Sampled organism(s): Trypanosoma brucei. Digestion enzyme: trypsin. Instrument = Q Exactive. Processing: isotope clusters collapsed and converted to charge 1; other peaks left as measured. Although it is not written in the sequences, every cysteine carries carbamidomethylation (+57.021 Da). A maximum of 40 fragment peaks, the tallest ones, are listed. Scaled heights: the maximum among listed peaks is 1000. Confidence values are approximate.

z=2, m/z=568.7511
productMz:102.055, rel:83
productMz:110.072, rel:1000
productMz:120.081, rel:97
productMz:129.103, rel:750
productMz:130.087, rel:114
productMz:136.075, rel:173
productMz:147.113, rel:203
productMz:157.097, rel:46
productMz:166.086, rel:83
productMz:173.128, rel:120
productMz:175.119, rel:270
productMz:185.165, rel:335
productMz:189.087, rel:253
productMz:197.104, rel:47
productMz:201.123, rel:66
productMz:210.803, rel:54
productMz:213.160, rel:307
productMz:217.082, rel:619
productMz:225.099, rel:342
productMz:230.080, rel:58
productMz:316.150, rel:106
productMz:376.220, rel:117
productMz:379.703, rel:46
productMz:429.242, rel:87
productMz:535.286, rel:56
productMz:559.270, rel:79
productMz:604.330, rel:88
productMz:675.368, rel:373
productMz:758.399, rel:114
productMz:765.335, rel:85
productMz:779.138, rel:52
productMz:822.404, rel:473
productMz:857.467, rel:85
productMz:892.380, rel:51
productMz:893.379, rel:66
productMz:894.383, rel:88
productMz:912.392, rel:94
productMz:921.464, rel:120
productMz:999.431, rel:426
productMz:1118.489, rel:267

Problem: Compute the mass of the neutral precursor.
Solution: 1135.488 Da, found by subtracting 1.00728 from the m/z and multiplying the difference by 2.

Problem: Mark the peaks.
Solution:
imm H 110.072
y9 999.431
b2 225.099
y1 175.119
imm F 120.081
y8 912.392
y8-H2O 894.383
y7 765.335
y5 535.286
a2 197.104

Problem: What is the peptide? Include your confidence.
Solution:
  HSFDDSVSSR (confident)

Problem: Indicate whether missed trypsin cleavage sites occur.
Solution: Count: 0.

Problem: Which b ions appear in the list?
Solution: b2.

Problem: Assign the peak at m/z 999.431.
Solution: m/z 999.431, ion y9, the last 9 residues (SFDDSVSSR), charge 1+.